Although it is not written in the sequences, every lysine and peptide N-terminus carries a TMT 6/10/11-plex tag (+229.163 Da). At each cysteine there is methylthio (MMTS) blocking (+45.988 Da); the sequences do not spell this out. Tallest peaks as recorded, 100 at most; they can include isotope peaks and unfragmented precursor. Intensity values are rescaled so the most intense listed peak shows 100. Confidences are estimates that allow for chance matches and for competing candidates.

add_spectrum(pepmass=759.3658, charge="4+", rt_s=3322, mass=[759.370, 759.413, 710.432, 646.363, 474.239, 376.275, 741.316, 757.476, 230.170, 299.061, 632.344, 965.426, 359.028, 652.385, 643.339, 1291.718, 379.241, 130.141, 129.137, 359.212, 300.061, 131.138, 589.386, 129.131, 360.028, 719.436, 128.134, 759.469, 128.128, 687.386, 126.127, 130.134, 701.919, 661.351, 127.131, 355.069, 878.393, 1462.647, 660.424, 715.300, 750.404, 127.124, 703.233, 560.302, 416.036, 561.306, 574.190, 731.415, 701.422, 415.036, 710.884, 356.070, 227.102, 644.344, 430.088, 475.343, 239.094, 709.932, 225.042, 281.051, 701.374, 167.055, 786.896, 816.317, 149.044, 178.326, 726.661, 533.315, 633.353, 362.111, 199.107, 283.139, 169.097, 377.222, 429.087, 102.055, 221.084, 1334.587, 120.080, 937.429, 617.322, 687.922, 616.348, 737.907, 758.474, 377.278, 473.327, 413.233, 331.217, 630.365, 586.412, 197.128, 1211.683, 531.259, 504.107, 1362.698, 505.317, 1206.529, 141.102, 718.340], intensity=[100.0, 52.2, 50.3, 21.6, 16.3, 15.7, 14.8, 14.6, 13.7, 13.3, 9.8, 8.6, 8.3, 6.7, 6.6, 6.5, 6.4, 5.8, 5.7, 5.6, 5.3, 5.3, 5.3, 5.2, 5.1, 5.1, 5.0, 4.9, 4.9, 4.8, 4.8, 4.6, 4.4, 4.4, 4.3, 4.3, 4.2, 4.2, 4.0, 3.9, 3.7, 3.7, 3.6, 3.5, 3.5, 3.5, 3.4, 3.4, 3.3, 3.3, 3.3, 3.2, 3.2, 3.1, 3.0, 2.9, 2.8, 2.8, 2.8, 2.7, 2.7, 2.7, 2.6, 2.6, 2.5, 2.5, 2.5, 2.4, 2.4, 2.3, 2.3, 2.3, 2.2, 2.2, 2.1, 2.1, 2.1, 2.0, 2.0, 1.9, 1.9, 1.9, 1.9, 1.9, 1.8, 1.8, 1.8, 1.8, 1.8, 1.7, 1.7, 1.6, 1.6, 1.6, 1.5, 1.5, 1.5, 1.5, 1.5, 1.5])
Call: TTEAPCSPGSQQPPS[+79.9663]PDELPANVK, probability 99%
PTMs: phosphorylation on S15 | Chemical formula: C120[13C]8H207N30[15N]2O46PS2 | Mass error: +3.6 ppm | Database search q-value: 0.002 | Protein match: Isoform 1 of Protein scribble homolog (Scrib, Q80U72-1) | Position in protein: 1278-1301 | Taxon: Mus musculus | Precursor neutral mass: 3033.434 Da
Annotation:
102.055: imm E
126.127: tag reporter
127.124: tag reporter
127.131: tag reporter
128.128: tag reporter
128.134: tag reporter
129.131: tag reporter
129.137: tag reporter
130.134: tag reporter
130.141: tag reporter
131.138: tag reporter
230.170: tag ion
283.139: internal PAN
331.217: b1
362.111: internal PPS[+79.9663]
376.275: y1
377.278: y1 iso1
379.241: y5++
475.343: y2
533.315: a3
574.190: internal PPS[+79.9663]PD
589.386: y3
632.344: b4
633.353: b4 iso1
660.424: y4
703.233: internal PPS[+79.9663]PDE
737.907: y12-H3PO4++
757.476: y5
758.474: y5 iso1
786.896: y12++
878.393: b6
937.429: a7
965.426: b7
1206.529: b10
1211.683: y9
1334.587: b11
1462.647: b12

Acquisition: Taxon: Mus musculus. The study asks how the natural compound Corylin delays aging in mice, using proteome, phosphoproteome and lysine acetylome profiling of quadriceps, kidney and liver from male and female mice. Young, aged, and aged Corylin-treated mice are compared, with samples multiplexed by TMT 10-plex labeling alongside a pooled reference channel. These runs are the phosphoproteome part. Recorded for this sample: strain: C57BL/6J; material: quadriceps muscle; extract: TiO2 phosphopeptide enrichment (acetyl-lysine flow-through); sex: female; mixed groups: young, aged, aged + Corylin, pooled reference. Digested with trypsin. Note that the instrument was Orbitrap Fusion Lumos.